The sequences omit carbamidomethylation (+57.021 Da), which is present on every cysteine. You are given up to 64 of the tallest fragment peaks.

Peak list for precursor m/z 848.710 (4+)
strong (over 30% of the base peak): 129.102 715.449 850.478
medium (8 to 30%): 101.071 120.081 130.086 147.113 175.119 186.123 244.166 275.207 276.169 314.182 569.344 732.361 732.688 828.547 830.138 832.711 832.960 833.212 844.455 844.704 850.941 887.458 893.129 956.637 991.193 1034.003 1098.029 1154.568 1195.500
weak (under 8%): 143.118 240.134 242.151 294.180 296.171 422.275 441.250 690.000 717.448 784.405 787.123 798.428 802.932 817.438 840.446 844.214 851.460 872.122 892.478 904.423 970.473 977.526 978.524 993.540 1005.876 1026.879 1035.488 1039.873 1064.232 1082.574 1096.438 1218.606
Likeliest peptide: GKQTM[+15.9949]QVDEHARPQTTLEQLQKLPPVFKK
Reliability: 90%
Modifications: oxidation on M5; Molecular formula: C149H247N43O45S; Calculated monoisotopic mass: 3390.8082 Da; Explained intensity: 60%; Protein: 3-ketoacyl-CoA thiolase, mitochondrial (ACAA2, P42765); Residues: 213-241; Organism: Homo sapiens
Peak identities:
147.113 → y1+ +K
275.207 → y2+ +K
422.275 → y3+ +F
715.449 → y6+ +PPV
956.637 → y8+ +KL
787.123 → y20+++
830.138 → y21+++ +E
1026.879 → y26+++
186.123 → b2+ +GK
314.182 → b3+ +Q
904.423 → b8+
1034.003 → b18++
1098.029 → b19++ +Q
732.361 → b19+++
1154.568 → b20++ +L
1218.606 → b21++ +Q
893.129 → b23+++ +KL
1039.873 → b27+++
1082.574 → b28+++ +K
129.102 → y1-H2O+
130.086 → y1-NH3+
296.171 → b3-H2O+
832.711 → p-CH4SO++++
844.214 → p-H2O++++
844.455 → p-NH3++++
294.180 → PPV internal
441.250 → PPVF internal
569.344 → PPVFK internal
101.071 → immonium Q
120.081 → immonium F
832.960 → p-CH4SO++++ 13C
833.212 → p-CH4SO++++ 13C2
844.704 → p-NH3++++ 13C

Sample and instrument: The biological source of the sample is Homo sapiens. Enzyme: trypsin. The technique used to fragment the peptides was HCD.